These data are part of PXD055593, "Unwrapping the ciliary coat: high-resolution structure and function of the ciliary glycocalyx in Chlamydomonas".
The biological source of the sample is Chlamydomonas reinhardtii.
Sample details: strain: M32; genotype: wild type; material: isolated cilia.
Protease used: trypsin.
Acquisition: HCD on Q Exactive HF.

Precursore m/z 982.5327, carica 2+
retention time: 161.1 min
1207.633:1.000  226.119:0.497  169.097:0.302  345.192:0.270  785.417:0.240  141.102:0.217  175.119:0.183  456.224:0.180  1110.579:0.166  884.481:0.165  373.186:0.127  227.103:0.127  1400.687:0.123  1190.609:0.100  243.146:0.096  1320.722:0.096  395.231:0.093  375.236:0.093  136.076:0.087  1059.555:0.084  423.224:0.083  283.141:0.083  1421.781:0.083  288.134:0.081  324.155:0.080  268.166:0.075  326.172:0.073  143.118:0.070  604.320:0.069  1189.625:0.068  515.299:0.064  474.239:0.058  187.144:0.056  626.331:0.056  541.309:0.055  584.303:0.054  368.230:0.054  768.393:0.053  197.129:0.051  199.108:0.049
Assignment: GLPAGFTLPPEVPSPESLR, probability 0.99
Share of listed intensity explained: 75%; Source protein: Uncharacterized protein (CHLRE_09g387912v5, A0A2K3DDV8); Location: 88-106; Organism: Chlamydomonas reinhardtii
Assignments:
141.102: internal-PA-CO
143.118: a2
169.097: internal-PA
175.119: y1
197.129: internal-VP
199.108: internal-PE-CO
226.119: internal-PAG
227.103: internal-PE
268.166: b3
324.155: internal-PPE
326.172: internal-PEV
373.186: internal-PAGF
375.236: y3
423.224: internal-PPEV
474.239: internal-PAGFT
584.303: y5-NH3
604.320: y11²⁺
626.331: b7-H2O
768.393: y7-NH3
785.417: y7
884.481: y8
1110.579: y10
1189.625: y11-H2O
1190.609: y11-NH3
1207.633: y11
1320.722: y12